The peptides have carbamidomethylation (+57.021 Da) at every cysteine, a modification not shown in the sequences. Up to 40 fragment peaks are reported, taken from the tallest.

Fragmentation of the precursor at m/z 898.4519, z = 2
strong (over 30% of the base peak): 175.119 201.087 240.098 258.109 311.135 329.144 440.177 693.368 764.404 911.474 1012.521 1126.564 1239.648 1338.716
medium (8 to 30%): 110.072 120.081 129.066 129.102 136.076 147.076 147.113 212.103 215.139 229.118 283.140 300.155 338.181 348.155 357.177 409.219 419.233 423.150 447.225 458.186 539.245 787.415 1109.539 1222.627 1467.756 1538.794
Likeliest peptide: EQAEVLNTFAGNIAYR 0.99
Precursor mass error: -0.5 ppm
Backbone bonds with an ion: 12 of 15
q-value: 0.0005
Neutral mass: 1794.889 Da
Labelled peaks: immonium F (120.08) | int(AG) (129.07) | immonium Y (136.08) | y1+ (175.12) | int(AE) (201.09) | int(EV) (229.12) | b2-H2O+ (240.10) | b2+ (258.11) | int(AEV) (300.16) | b3-H2O+ (311.14) | b3+ (329.14) | y2+ (338.18) | y3+ (409.22) | b4-H2O+ (440.18) | b4+ (458.19) | b5-H2O+ (539.25) | y6+ (693.37) | y7+ (764.40) | y8+ (911.47) | y9+ (1012.52) | y10-NH3+ (1109.54) | y10+ (1126.56) | y11-NH3+ (1222.63) | y11+ (1239.65) | y12+ (1338.72) | y13+ (1467.76) | y14+ (1538.79)

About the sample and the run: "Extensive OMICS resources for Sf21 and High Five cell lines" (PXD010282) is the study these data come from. Species in the dataset: Spodoptera frugiperda and Trichoplusia ni. Sample conditions: strain: Sf21; material: cells; extract: tryptic peptides, high pH reversed-phase prefractionated; method: MaxQuant Andromeda peak list, HCD FTMS. Proteins were digested with trypsin. Fragment m/z values are singly charged equivalents where a charge could be assigned, and as recorded otherwise.